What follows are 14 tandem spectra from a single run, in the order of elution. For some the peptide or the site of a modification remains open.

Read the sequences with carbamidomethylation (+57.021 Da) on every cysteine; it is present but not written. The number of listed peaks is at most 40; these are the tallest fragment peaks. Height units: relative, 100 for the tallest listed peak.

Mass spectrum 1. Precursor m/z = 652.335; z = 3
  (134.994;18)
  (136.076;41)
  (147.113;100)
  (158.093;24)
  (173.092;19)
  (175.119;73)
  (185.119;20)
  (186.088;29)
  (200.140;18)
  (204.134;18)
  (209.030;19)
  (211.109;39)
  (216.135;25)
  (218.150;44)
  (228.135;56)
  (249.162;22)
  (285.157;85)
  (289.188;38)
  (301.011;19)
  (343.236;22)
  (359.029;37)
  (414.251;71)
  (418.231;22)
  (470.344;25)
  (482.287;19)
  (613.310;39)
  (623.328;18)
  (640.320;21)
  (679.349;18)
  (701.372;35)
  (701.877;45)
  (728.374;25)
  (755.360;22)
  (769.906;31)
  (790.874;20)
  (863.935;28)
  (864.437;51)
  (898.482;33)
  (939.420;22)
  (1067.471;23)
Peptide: VQGMHGTSRPDKEIEAAK picked at isotope +1
Assignment confidence: 0.90
Matched intensity: 44% | Backbone bonds with an ion: 8 of 17 | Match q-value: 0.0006 | From protein: Similar to Tpr region of human peroxisomal targeting signal-1 receptor Pex5 (KsCSTR_11710, Q1PYD6) | Location: 47-64 | Observed mass: 1953.983 Da (M+1 peak) | Order not fixed by the main ion series: V1-Q2, G6-I14
Peak labels: 147.113 [y1]; 200.140 [a2]; 211.109 [b2-NH3]; 218.150 [y2]; 228.135 [b2]; 285.157 [b3]; 289.188 [y3]; 418.231 [y4]; 701.372 [y13²⁺]; 701.877 [y13²⁺ 13C]; 769.906 [y14²⁺]; 863.935 [y16²⁺]; 864.437 [y16²⁺ 13C]

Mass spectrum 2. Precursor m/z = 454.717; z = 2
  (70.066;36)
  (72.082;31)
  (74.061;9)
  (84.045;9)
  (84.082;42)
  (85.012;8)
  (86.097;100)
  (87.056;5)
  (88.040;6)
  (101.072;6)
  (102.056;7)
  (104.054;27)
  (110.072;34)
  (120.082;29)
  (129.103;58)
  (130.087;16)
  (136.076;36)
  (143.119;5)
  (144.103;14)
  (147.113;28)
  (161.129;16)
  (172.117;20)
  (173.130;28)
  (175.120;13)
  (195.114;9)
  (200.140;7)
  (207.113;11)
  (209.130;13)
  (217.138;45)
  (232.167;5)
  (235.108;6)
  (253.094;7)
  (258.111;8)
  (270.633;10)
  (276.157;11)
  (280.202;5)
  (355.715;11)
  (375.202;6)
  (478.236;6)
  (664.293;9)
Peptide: unidentified
Observed mass: 907.419 Da

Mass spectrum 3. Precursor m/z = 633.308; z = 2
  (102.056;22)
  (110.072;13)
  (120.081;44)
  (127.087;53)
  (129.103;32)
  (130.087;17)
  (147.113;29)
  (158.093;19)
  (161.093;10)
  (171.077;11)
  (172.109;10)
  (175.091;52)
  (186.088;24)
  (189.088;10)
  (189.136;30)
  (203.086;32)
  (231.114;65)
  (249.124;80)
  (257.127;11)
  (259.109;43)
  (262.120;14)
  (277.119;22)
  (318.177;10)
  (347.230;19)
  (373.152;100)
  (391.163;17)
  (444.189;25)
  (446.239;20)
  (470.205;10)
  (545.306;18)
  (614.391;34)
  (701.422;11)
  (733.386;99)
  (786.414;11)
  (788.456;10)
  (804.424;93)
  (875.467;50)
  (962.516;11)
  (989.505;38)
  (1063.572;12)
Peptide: EFNAATSVQER(me)
Assignment confidence: 0.85
Matched intensity: 67% | Backbone bonds with an ion: 8 of 10 | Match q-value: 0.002 | From protein: Cytochrome c family protein (KsCSTR_29640, Q1Q5N8) | Location: 49-59 | Observed mass: 1264.601 Da | Order not fixed by the main ion series: E1-F2, T6-S7
Peak labels: 102.056 [a1]; 120.081 [immonium F]; 158.093 [int NA-CO]; 161.093 [int TS-CO]; 171.077 [int TS-H2O]; 172.109 [y1-NH3]; 186.088 [int NA]; 189.088 [int TS]; 189.136 [y1]; 249.124 [a2]; 257.127 [int NAA]; 259.109 [b2-H2O]; 262.120 [int FN]; 277.119 [b2]; 318.177 [y2]; 373.152 [b3-H2O]; 391.163 [b3]; 444.189 [b4-H2O]; 446.239 [y3]; 545.306 [y4]; 733.386 [y6]; 786.414 [y7-H2O]; 804.424 [y7]; 875.467 [y8]; 989.505 [y9]

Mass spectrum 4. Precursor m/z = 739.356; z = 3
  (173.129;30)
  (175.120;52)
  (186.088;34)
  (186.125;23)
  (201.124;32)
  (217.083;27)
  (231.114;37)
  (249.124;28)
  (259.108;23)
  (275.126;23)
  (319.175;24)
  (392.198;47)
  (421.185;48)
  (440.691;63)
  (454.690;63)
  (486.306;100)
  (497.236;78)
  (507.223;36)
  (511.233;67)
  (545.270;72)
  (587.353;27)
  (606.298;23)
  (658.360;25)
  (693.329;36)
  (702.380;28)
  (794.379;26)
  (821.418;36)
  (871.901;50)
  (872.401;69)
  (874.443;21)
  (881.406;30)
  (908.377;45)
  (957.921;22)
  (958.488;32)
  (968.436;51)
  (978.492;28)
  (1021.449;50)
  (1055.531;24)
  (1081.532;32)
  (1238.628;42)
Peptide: ISEGSHHCIILSSTSVDNMK picked at isotope +1
Assignment confidence: 0.99
Matched intensity: 35% | Backbone bonds with an ion: 11 of 19 | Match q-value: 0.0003 | Observed mass: 2215.046 Da (M+1 peak) | Order not fixed by the main ion series: I1-S2, E3-C8, N18-K20
Peak labels: 173.129 [a2]; 201.124 [b2]; 392.198 [y3]; 454.690 [b8²⁺]; 507.223 [y4]; 511.233 [b9²⁺]; 606.298 [y5]; 693.329 [y6]; 794.379 [y7]; 881.406 [y8]; 908.377 [b8]; 968.436 [y9]; 1021.449 [b9]; 1081.532 [y10]

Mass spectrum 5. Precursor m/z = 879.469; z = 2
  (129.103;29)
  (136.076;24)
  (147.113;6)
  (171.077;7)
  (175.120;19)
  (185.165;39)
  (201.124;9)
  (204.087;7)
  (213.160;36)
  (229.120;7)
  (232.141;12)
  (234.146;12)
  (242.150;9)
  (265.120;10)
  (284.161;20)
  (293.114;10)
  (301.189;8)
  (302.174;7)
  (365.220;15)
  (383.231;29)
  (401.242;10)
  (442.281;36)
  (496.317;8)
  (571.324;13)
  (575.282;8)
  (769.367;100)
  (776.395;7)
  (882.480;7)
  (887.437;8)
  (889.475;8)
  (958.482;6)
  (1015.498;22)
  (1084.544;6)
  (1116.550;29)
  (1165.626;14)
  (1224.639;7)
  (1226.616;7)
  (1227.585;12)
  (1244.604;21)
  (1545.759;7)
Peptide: RNNIDVVAINDLADSK picked at isotope +1
Assignment confidence: 0.65
Observed mass: 1756.923 Da (M+1 peak)
Peak labels: 129.103 [y1-H2O]; 147.113 [y1]; 234.146 [y2]; 882.480 [b8]; 1224.639 [b11]

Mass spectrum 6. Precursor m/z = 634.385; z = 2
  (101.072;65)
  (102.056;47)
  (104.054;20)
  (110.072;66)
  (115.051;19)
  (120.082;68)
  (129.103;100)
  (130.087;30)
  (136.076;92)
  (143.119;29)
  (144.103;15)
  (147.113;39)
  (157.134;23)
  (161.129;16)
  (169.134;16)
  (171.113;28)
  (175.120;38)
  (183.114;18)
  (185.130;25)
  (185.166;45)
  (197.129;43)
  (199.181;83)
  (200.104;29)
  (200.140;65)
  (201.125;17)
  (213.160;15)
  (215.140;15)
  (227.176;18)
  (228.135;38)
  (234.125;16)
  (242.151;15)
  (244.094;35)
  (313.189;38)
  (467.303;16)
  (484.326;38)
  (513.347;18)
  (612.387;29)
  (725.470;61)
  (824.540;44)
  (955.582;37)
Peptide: not identified
Observed mass: 1266.755 Da

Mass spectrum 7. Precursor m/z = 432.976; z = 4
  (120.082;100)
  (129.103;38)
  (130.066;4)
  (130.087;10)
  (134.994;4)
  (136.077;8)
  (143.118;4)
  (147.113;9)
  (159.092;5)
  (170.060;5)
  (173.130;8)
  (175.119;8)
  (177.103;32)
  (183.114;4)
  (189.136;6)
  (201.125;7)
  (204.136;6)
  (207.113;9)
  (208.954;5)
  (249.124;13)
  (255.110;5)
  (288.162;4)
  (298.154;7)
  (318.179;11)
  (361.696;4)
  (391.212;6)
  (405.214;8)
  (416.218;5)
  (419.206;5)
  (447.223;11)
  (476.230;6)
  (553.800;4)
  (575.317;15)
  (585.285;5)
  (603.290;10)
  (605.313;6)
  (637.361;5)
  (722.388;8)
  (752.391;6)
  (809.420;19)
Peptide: GFDRFPSISFKEE(me)R
Assignment confidence: 0.60
Not ruled out: GFDRFPSISFKEER(me), 0.20; GFDRFPSISFKE(me)ER, 0.05
From protein: Similar to second small heat shock protein (Hsp2, Q1Q6Q3) | Location: 42-55 | Observed mass: 1727.875 Da
Peak labels for the leading candidate: 120.082 [immonium F]; 173.130 [int SI-CO]; 175.119 [y1]; 177.103 [a2]; 183.114 [int SI-H2O]; 201.125 [int SI]; 288.162 [y4²⁺]; 318.179 [y2]; 361.696 [y5²⁺]; 405.214 [y6²⁺]; 419.206 [int FDR]; 447.223 [y3]; 476.230 [b4]; 553.800 [y9²⁺]; 575.317 [y4]; 722.388 [y5]; 809.420 [y6]

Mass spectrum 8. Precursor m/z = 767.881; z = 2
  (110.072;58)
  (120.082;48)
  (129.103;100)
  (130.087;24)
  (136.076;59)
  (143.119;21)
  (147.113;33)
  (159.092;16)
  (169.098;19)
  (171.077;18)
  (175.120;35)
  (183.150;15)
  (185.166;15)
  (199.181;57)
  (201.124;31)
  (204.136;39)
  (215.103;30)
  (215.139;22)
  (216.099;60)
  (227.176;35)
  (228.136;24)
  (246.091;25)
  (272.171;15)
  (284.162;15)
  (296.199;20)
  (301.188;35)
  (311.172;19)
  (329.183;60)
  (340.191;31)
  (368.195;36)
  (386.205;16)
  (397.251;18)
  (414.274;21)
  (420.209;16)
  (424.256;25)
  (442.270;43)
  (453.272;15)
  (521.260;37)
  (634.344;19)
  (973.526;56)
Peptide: VDMNTPLEITTDGK picked at isotope +1
Assignment confidence: 0.98
Matched intensity: 28% | Backbone bonds with an ion: 7 of 13 | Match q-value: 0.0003 | From protein: SpoVT-AbrB domain-containing protein (KSMBR1_0477, Q1Q4D1) | Location: 26-39 | Observed mass: 1533.747 Da (M+1 peak) | Order not fixed by the main ion series: V1-D2, M3-T5, P6-E8, T11-D12
Peak labels: 129.103 [y1-H2O]; 130.087 [y1-NH3]; 147.113 [y1]; 204.136 [y2]; 215.103 [b2]; 420.209 [y4]; 521.260 [y5]; 634.344 [y6]; 973.526 [y9]

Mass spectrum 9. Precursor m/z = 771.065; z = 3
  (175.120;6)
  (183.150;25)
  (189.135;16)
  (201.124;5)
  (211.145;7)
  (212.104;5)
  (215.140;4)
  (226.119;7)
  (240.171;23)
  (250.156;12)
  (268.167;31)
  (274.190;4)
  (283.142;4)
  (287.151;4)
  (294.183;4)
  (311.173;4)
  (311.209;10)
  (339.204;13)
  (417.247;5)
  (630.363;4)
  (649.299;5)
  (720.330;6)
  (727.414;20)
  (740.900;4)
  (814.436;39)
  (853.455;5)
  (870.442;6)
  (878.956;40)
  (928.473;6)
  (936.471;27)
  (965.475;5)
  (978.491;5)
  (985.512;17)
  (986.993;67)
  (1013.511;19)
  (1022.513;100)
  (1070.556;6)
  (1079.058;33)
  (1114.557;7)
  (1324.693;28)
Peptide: GPIATDEFRPIEGNSPNVVE(me)R
Assignment confidence: 0.50
Not ruled out: GPIATDEFRPIEGNSPNVVER(me), 0.40
From protein: ATP synthase subunit alpha (atpA, Q1Q3H2) | Location: 119-139 | Observed mass: 2310.173 Da
Peak labels for the leading candidate: 175.120 [y1]; 183.150 [int PI-CO]; 211.145 [int PI]; 212.104 [int PN]; 240.171 [a3]; 250.156 [b3-H2O]; 268.167 [b3]; 311.173 [int PNV]; 311.209 [a4]; 339.204 [b4]; 417.247 [y3]; 630.363 [y5]; 727.414 [y6]; 740.900 [y13²⁺]; 870.442 [y15-NH3²⁺]; 878.956 [y15²⁺]; 936.471 [y16²⁺]; 985.512 [y9]; 986.993 [y17²⁺]; 1013.511 [y18-H2O²⁺]; 1022.513 [y18²⁺]; 1079.058 [y19²⁺]; 1114.557 [y10]; 1324.693 [y12]

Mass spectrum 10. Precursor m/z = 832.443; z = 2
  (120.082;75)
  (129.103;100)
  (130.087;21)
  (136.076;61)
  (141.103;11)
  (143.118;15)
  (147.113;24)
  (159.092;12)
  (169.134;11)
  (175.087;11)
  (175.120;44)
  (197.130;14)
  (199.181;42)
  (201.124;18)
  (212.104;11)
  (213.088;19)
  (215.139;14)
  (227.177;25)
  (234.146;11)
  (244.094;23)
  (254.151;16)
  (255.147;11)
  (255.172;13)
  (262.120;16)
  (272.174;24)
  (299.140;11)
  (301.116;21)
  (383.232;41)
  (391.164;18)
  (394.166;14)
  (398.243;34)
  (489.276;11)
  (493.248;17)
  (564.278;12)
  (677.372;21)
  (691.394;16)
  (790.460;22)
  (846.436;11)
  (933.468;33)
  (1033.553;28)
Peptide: IIFNEISTGAQNDLK picked at isotope +1
Assignment confidence: 0.85
Matched intensity: 37% | Backbone bonds with an ion: 4 of 14 | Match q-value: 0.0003 | From protein: ATP-dependent zinc metalloprotease FtsH (ftsH, Q1PZ31) | Location: 493-507 | Observed mass: 1662.871 Da (M+1 peak) | Order not fixed by the main ion series: F3-I6, T8-L14
Peak labels: 120.082 [immonium F]; 129.103 [y1-H2O]; 130.087 [y1-NH3]; 147.113 [y1]; 199.181 [a2]; 227.177 [b2]; 391.164 [int FNE]; 846.436 [y8]; 933.468 [y9]

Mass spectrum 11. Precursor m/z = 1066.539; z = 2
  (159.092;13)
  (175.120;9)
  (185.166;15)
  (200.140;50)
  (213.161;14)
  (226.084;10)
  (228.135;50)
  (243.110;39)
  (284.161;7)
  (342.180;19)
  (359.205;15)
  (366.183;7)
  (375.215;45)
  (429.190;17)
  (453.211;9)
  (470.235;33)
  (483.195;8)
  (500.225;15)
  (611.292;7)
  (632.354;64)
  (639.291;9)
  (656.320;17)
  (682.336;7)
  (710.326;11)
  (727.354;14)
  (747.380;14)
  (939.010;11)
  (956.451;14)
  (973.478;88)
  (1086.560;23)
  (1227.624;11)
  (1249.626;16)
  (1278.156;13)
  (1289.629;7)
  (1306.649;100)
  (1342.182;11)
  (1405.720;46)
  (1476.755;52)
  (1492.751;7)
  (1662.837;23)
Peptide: NINQWAVGYIPEDKE(me)WR
Assignment confidence: 0.35
Not ruled out: NINQWAVGYIPEDKEWR(me), 0.25; NINQWAVGYIPEDK(me)EWR, 0.15
Observed mass: 2131.063 Da
Peak labels for the leading candidate: 159.092 [immonium W]; 175.120 [y1]; 200.140 [a2]; 228.135 [b2]; 243.110 [int NQ]; 342.180 [b3]; 429.190 [int NQW]; 453.211 [b4-NH3]; 470.235 [b4]; 500.225 [int NQWA]; 632.354 [y4]; 639.291 [b5-NH3]; 656.320 [b5]; 710.326 [b6-NH3]; 727.354 [b6]; 747.380 [y5]; 956.451 [y7-NH3]; 973.478 [y7]; 1086.560 [y8]; 1249.626 [y9]; 1289.629 [y10-NH3]; 1306.649 [y10]; 1405.720 [y11]; 1476.755 [y12]; 1662.837 [y13]

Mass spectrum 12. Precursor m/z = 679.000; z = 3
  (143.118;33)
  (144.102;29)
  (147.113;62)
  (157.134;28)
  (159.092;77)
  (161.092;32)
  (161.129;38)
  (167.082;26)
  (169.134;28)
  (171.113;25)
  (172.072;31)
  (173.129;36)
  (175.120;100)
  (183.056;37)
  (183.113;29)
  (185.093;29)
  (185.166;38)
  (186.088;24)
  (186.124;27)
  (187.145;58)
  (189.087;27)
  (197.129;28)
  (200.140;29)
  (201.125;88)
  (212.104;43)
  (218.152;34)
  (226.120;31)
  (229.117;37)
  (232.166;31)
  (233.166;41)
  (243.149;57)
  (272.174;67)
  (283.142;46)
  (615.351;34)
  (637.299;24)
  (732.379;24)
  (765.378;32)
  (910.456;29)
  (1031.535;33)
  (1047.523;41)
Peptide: GGGVAAFIDAEHALDSE(me)YAK
Assignment confidence: 0.20
Not ruled out: GGGVAAFIDAEHALD(me)SEYAK, 0.10; GGGVAAFIDAEHALDSEYAK(me), 0.05
Observed mass: 2033.978 Da
Peak labels for the leading candidate: 147.113 [y1]; 172.072 [b3]; 200.140 [y2-H2O]; 201.125 [y2-NH3]; 218.152 [y2]; 910.456 [y8]; 1047.523 [y9]

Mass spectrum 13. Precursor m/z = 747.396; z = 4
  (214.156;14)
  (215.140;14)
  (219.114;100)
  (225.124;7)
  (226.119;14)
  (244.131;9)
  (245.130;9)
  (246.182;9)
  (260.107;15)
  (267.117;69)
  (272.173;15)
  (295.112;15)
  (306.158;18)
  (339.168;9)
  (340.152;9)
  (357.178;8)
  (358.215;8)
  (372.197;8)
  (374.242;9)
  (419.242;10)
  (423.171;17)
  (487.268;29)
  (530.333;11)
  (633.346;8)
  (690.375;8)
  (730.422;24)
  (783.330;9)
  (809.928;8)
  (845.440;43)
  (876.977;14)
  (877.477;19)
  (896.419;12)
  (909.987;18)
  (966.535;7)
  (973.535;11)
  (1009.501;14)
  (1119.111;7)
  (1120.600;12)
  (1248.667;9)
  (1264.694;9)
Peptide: YMQIDVPAHITVGALEGAFKN(deam)AEGVQVK
Assignment confidence: 0.98
Matched intensity: 69% | Backbone bonds with an ion: 14 of 27 | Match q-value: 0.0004 | Observed mass: 2985.555 Da | Order not fixed by the main ion series: Y1-M2, I4-V6, P7-A8, T11-V12, G13-E16, G17-A18, N21-E23, G24-V25, V27-K28
Peak labels: 215.140 [int IT]; 219.114 [int AF]; 244.131 [int KN(deam)]; 246.182 [y2]; 260.107 [int MQ]; 267.117 [a2]; 295.112 [b2]; 306.158 [int PAH]; 357.178 [int QID]; 374.242 [y3]; 419.242 [int PAHI]; 423.171 [b3]; 487.268 [y9²⁺]; 530.333 [y5]; 690.375 [y20³⁺]; 809.928 [y16²⁺]; 845.440 [y8]; 909.987 [y18²⁺]; 966.535 [y19²⁺]; 973.535 [y9]; 1119.111 [y22²⁺]; 1120.600 [y10]; 1248.667 [y12]

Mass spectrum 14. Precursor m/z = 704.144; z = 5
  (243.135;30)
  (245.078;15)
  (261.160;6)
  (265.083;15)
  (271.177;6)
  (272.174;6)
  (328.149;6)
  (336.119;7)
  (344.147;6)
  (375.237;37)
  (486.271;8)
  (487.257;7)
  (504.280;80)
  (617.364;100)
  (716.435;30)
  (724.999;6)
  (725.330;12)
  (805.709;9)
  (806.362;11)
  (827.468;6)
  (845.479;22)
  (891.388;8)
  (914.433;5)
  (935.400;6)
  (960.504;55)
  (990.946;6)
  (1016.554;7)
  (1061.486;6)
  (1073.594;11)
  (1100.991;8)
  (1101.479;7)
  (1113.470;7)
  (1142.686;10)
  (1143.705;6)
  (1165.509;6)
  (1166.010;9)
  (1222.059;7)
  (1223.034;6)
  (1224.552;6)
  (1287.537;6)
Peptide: IEADVDRDFYMSSHDAKEYGLIDEVIESLR picked at isotope +1
Assignment confidence: 0.90
Matched intensity: 77% | Backbone bonds with an ion: 14 of 29 | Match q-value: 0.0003 | From protein: ATP-dependent Clp protease proteolytic subunit (clpP, Q1PW15) | Location: 189-218 | Observed mass: 3515.684 Da (M+1 peak) | Order not fixed by the main ion series: I1-E2, A3-D8, M11-D15, A16-K17, E18-G20, S28-R30
Peak labels: 243.135 [b2]; 245.078 [int DE]; 271.177 [y2-NH3]; 344.147 [int DEV]; 375.237 [y3]; 486.271 [y4-H2O]; 487.257 [y4-NH3]; 504.280 [y4]; 617.364 [y5]; 716.435 [y6]; 827.468 [y7-H2O]; 845.479 [y7]; 891.388 [b15²⁺]; 914.433 [b8]; 960.504 [y8]; 990.946 [b17²⁺]; 1061.486 [b9]; 1073.594 [y9]; 1165.509 [b20²⁺]; 1166.010 [b20²⁺ 13C]; 1222.059 [b21²⁺]; 1224.552 [b10]

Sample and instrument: Species in the dataset: Candidatus Kuenenia stuttgartensis and Candidatus Brocadia sapporoensis. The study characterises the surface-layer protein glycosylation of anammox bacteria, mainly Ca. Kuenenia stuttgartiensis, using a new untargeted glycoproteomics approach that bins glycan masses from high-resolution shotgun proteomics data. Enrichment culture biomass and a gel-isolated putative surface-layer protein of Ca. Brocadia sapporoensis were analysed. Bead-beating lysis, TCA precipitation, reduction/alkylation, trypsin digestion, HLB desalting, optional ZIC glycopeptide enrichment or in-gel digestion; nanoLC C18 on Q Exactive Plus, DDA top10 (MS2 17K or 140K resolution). Sample conditions: material: enrichment culture biomass. Enzyme used for proteolysis: trypsin. The technique used to fragment the peptides was HCD.